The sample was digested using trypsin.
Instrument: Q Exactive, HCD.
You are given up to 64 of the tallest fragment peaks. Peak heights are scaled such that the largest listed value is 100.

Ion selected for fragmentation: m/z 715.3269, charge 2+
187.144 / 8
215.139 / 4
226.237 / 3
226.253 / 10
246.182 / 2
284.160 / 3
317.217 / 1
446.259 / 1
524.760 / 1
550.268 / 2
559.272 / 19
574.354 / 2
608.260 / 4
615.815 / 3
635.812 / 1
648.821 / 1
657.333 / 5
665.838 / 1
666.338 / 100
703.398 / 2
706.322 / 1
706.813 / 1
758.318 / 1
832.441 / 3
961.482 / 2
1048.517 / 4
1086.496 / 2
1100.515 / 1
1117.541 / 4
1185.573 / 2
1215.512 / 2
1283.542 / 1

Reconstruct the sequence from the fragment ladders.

The precursor's neutral mass is 1428.639 Da, given m/z 715.3269 and charge 2+.

y series, reading in from the C-terminus, initial value water plus a proton (19.018):
y2 246.182: +227.164 = tentatively K + V, order unknown
y3 317.217: +71.035 = A
y4 446.259: +129.042 = E
y5 574.354: +128.095 = K
y6 703.398: +129.044 = E
y7 832.441: +129.043 = E
y8 961.482: +129.041 = E
y9 1048.517: +87.035 = S
y10 1215.512: +166.995 = S(+79.97)
MH+ minus the last y ion: 214.13 = tentatively L/I + T, order unknown

We read the b series from the N-terminus, starting from a proton (1.007):
b2 215.139: +214.132 = tentatively L/I + T, order unknown
b 1283.542: +1068.403 = an unassigned stretch
The gap from the last b ion to the whole peptide (MH+, less water) is 128.09, which corresponds to K

b 1283.542 plus y 246.182 differs from the neutral mass plus two protons by 99.07 = V

Reading, N- to C-terminus: <214.132>S[Phospho]SEEEKEAVK (unresolved stretches are given as masses).

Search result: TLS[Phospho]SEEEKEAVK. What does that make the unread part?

Gap 214.132 -> TL (214.132)
Calculated mass 1428.639 Da; observed 1428.639 Da.

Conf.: 0.99
Fragment ions: prec-H3PO4²⁺ at 666.338, y10-H3PO4²⁺ at 559.272, a2 at 187.144, y9 at 1048.517, y10²⁺ at 608.260, y10-H3PO4 at 1117.541, b2 at 215.139, y11-H3PO4²⁺ at 615.815, y7 at 832.441, b3-H3PO4 at 284.160, b11-H3PO4 at 1185.573, y10 at 1215.512, y8 at 961.482, y2 at 246.182, y5 at 574.354, y6 at 703.398, b10-H3PO4 at 1086.496, b11 at 1283.542, y3 at 317.217, y9²⁺ at 524.760, b7-H3PO4 at 758.318, prec-NH3²⁺ at 706.813, prec-H2O²⁺ at 706.322, y4 at 446.259